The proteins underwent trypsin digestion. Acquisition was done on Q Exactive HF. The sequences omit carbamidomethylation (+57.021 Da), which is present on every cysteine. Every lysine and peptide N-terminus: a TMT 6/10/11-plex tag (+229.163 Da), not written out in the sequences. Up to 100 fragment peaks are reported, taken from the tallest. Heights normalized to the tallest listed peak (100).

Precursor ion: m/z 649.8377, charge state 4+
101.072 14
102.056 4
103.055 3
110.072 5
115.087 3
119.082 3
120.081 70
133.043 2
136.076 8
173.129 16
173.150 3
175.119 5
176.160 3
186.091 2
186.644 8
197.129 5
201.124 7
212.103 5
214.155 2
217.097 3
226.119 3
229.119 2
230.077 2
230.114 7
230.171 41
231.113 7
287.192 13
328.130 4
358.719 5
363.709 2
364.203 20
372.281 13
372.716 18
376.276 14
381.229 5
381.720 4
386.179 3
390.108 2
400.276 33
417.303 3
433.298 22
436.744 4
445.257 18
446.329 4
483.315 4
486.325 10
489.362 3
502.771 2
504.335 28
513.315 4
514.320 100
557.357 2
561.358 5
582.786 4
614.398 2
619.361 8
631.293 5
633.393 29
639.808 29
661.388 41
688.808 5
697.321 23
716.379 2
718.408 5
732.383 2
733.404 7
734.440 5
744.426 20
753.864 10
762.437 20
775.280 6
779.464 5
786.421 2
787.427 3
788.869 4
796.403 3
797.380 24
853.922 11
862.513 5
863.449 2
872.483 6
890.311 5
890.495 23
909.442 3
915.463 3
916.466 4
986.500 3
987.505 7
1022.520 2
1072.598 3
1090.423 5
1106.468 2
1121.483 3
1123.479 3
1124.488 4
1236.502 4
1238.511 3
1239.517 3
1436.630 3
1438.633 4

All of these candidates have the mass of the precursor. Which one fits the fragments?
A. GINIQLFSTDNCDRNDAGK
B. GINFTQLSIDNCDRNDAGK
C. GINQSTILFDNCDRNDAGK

B, GINFTQLSIDNCDRNDAGK. Per candidate, the matched b and y ions number 13 for A, 19 for B and 13 for C.

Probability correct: 0.99
Explained peaks: 101.072 imm(Q); 120.081 imm(F); 133.043 imm(C(cam)); 173.129 int(LS-CO); 201.124 int(LS); 212.103 int(TQ-H2O); 229.119 int(ID); 230.077 int(DN); 230.114 int(TQ); 230.171 tag ion; 287.192 b1; 372.281 a2; 376.276 y1; 386.179 int(DRN); 390.108 int(DNC); 400.276 b2; 433.298 y2; 436.744 y6-NH3^2; 445.257 y6^2; 486.325 a3; 502.771 y7^2; 504.335 y3; 514.320 b3; 582.786 y8^2; 619.361 y4; 631.293 y9-NH3^2; 633.393 a4; 639.808 y9^2; 661.388 b4; 688.808 y10-NH3^2; 697.321 y10^2; 716.379 y5-NH3; 733.404 y5; 734.440 a5; 744.426 b5-H2O; 753.864 y11^2; 762.437 b5; 788.869 y12-NH3^2; 797.380 y12^2; 853.922 y13^2; 872.483 b6-H2O; 890.495 b6; 909.442 y14-NH3^2; 987.505 y7-NH3; 1072.598 b8-H2O
Likely co-fragmented peptide: LQDAEEAVEAVNAK [z=3] - 561.358 y3; 786.421 b5; 915.463 b6; 986.500 b7